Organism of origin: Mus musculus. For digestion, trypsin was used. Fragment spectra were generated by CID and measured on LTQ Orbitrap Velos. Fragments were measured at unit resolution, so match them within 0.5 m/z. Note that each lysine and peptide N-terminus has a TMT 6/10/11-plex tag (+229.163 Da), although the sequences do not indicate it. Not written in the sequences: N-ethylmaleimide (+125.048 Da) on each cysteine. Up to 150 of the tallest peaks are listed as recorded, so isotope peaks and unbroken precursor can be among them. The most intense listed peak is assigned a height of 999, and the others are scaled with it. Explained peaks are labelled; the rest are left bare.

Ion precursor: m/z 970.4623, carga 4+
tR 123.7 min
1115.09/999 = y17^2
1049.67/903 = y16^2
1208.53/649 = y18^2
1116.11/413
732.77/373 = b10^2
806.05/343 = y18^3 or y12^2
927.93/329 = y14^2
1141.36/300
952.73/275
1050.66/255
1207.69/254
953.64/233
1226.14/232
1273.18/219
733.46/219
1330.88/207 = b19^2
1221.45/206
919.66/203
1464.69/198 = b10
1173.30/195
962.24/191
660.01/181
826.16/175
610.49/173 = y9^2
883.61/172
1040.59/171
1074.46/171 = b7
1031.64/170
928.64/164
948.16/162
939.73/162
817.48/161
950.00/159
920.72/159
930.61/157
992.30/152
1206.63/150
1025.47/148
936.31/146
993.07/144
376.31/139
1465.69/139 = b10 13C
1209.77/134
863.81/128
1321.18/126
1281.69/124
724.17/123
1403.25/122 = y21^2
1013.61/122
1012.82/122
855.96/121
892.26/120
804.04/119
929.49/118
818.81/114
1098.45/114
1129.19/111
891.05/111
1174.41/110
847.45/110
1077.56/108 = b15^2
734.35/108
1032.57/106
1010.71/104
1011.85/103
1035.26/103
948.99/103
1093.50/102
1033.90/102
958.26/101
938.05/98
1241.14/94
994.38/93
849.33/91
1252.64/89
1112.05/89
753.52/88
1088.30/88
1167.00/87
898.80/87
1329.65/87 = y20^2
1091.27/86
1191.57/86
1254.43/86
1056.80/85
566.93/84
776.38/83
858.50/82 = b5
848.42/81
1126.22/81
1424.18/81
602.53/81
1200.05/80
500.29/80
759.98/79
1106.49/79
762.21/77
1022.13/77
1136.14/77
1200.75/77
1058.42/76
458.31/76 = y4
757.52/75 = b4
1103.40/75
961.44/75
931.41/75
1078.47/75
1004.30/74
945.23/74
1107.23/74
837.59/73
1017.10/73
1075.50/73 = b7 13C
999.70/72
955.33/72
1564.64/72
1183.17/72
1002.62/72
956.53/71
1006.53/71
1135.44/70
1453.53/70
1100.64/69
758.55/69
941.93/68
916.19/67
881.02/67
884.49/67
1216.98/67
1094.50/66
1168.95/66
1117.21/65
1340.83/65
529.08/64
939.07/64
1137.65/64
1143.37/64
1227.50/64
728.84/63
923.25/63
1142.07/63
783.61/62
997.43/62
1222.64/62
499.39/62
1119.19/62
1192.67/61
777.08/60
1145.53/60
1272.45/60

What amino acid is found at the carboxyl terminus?
Arginine, symbol R.

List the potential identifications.
WILDTDTFNEWMNEEDYEVSDDKSPVSR (confidence 0.99)

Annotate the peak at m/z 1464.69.
mz=1464.69; ion=b10; description=the first 10 residues (WILDTDTFNE), charge 1+

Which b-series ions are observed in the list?
b4, b5, b7, b10, b15 and b19.

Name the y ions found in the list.
y4, y9, y14, y16, y17, y18, y20 and y21.